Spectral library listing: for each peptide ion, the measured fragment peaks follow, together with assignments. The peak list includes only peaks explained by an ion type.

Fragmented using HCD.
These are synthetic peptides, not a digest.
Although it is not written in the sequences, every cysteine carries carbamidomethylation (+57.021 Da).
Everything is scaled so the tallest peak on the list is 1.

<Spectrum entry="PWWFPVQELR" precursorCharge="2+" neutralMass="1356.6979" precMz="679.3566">
<m_z>120.081 159.091 175.118 256.145 284.139 288.202 371.218 373.165 454.227 470.217 472.252 545.305 589.289 617.280 644.379 741.425 871.480 888.495 1074.575 1260.651</m_z>
<h>0.17 0.20 0.21 0.49 0.89 0.07 0.04 0.06 0.04 0.27 0.04 0.09 0.07 0.06 0.07 1.00 0.04 0.64 0.92 0.10</h>
<label>"Imm-F" "Imm-W" "y1" "a2" "b2" "y2" "y6^2+" "int WW" "int PVQE" "b3" "int FPVQ" "y4" "a4" "b4" "y5" "y6" "y7-NH3" "y7" "y8" "y9"</label>
</Spectrum>
Confidence: confident, 99%

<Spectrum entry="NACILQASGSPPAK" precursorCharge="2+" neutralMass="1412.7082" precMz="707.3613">
<m_z>129.102 130.086 133.043 147.113 158.093 186.087 218.150 232.075 242.150 246.127 266.150 274.122 315.203 328.106 329.091 345.160 346.118 387.206 394.246 412.255 431.207 442.175 459.202 499.288 515.265 555.260 556.311 572.286 643.341 696.363 714.378 771.385 824.427 825.413 842.437 937.509 955.521 1068.605 1228.636</m_z>
<h>0.02 0.02 0.27 0.04 0.13 0.13 0.02 0.04 0.03 0.17 0.04 0.12 0.10 0.02 0.07 0.04 0.56 0.04 0.08 1.00 0.03 0.03 0.12 0.06 0.02 0.02 0.10 0.04 0.22 0.03 0.28 0.02 0.04 0.12 0.21 0.02 0.34 0.11 0.06</h>
<label>"y1-H2O" "y1-NH3" "Imm-C(cam)" "y1" "a2" "b2" "y2" "int AC" "int LQ" "int CI-CO" "int PPA" "int CI" "y3" "b3-H2O" "b3-NH3" "int ACI" "b3" "int CIL" "y4-H2O" "y4" "a4" "b4-NH3" "b4" "y5" "int CILQ" "b5-NH3" "y6" "b5" "y7" "y8-H2O" "y8" "b7" "y9-H2O" "y9-NH3" "y9" "y10-H2O" "y10" "y11" "y12"</label>
</Spectrum>
Confidence: confident, 99%

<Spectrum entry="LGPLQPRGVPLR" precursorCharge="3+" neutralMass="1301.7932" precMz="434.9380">
<m_z>112.087 127.087 143.118 155.082 158.092 171.113 175.119 183.149 211.144 240.170 242.150 268.165 339.202 368.230 378.237 385.255 389.241 397.753 453.273 461.782 508.304 518.325 541.347 556.339 558.340 564.846 565.347 566.851 586.849 595.362 620.387 680.420 777.473 905.530 987.607 1015.603 1018.611</m_z>
<h>0.05 0.11 0.09 0.17 0.06 0.09 0.50 0.24 0.11 0.04 0.04 0.09 0.06 0.10 0.06 0.13 0.07 0.26 0.09 0.28 0.08 0.75 0.11 0.03 0.03 0.09 0.10 0.43 0.07 1.00 0.03 0.03 0.39 0.05 0.11 0.05 0.04</h>
<label>"Imm-R-NH3" "int GP-CO" "a2" "int GP" "y1-NH3" "b2" "y1" "int PL-CO" "int PL" "a3" "int LQ" "b3" "int PLQ" "y3-NH3" "y10^3+" "y3" "y7-NH3^2+" "y7^2+" "y8-NH3^2+" "y8^2+" "b10^2+" "y9^2+" "y5" "b11-NH3^2+" "y10-NH3^2+" "b11^2+" "b11^2+ isotope" "y10^2+" "y11-NH3^2+" "y11^2+" "int PRGVPL" "y6-NH3" "y7-NH3" "y8-NH3" "a10" "b10" "y9-NH3"</label>
</Spectrum>
Confidence: confident, 99%